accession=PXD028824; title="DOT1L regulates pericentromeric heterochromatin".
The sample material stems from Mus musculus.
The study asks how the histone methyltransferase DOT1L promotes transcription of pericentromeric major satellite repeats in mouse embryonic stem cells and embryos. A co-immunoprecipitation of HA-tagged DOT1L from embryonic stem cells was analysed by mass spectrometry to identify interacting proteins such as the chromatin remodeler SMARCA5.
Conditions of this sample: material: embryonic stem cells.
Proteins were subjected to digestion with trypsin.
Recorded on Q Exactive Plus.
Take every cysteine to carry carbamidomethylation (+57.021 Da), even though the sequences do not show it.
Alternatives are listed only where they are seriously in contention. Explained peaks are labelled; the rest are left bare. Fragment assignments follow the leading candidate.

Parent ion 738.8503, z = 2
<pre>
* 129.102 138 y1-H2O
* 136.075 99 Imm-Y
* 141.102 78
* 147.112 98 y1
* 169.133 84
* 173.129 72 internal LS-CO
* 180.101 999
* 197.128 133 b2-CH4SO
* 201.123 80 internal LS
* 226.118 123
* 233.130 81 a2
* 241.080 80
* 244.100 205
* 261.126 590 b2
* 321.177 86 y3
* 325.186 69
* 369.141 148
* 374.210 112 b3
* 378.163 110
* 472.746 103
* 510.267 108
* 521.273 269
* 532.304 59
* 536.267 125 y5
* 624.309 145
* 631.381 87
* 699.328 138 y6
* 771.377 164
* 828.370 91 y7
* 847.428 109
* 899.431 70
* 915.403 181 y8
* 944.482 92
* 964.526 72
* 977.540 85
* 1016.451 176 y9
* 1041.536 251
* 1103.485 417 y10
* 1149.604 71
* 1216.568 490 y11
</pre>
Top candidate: LM[+15.9949]LSTSEYSQSSK
Conf.: almost certain
Monoisotopic mass: 1475.6814 Da
Error: +3.2 ppm
Explained intensity: 46%
Backbone bonds with an ion: 9 of 12
Neutral mass: 1475.686 Da
Order not shown by the fragments: L1-M2, S9-Q10